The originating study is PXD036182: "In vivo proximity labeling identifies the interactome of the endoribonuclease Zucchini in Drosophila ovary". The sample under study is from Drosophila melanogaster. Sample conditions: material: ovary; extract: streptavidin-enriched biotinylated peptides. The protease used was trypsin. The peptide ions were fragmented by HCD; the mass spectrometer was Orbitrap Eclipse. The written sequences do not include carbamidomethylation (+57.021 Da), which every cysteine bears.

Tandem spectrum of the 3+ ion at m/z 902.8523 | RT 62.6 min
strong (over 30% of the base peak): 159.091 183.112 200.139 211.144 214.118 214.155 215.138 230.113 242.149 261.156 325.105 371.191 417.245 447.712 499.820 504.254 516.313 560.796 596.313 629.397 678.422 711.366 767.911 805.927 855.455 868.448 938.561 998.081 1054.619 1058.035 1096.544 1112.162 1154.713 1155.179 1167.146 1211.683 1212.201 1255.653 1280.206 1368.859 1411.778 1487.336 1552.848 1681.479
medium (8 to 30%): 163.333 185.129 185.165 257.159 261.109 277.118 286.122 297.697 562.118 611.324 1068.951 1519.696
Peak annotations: {"261.156": "y2", "417.245": "y4", "447.712": "b8^2+", "499.820": "y9^2+", "504.254": "b9^2+", "516.313": "y5", "560.796": "b10^2+", "596.313": "b11^2+", "629.397": "y6", "711.366": "b13-18^2+", "767.911": "b14-18^2+", "1368.859": "y13"}
Best match: NGQTREHALLAFTLGVKQLIVGVNK
Match confidence: strong
Modifications: none | Calculated monoisotopic mass: 2705.5341 Da | Intensity explained: 28% | Cleavages seen: 10 of 24 | Observed mass: 2705.535 Da | Order not shown by the fragments: N1-A8, T13-V16, K17-L19, G22-V23, N24-K25